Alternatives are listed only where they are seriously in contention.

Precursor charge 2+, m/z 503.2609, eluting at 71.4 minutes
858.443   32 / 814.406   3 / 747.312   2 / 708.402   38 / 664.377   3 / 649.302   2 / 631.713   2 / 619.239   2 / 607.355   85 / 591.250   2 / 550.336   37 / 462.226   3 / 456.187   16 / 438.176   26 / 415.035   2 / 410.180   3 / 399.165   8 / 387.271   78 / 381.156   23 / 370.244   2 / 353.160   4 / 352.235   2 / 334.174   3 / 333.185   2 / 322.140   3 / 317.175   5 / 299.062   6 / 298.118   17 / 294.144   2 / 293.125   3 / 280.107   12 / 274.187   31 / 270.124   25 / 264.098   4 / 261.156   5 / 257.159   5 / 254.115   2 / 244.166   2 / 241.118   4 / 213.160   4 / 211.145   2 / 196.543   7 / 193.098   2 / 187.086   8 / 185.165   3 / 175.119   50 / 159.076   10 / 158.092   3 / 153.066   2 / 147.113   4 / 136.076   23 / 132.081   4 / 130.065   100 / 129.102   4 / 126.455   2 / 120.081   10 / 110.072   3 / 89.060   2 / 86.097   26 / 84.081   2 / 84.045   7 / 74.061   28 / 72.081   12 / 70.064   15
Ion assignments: 175.119 y1, 274.187 y2, 387.271 y3, 550.336 y4, 607.355 y5, 708.402 y6, 298.118 b2, 399.165 b3, 456.187 b4, 158.092 y1-17, 257.159 y2-17, 370.244 y3-17, 280.107 b2-18, 381.156 b3-18, 438.176 b4-18, 84.045 a1, 270.124 a2, 159.076 int(TG), 185.165 int(LV-28), 213.160 int(LV), 322.140 int(TGY), 334.174 int(GYL), 72.081 immonium V, 74.061 immonium T, 86.097 immonium L/I, 136.076 immonium Y
Match: (-17.03)-QWTGYLVR [confident, 99%]
Mods: cyclisation to pyroglutamate on the N-terminus
Error: -0.7 ppm
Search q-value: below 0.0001
Source protein: Glutaminase A (SMACR_02525, A0A8S8ZQD4)
Taxon: Sordaria macrospora

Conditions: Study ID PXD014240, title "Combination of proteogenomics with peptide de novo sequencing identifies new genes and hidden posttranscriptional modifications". Species of origin: Sordaria macrospora. The proteins were cleaved with trypsin.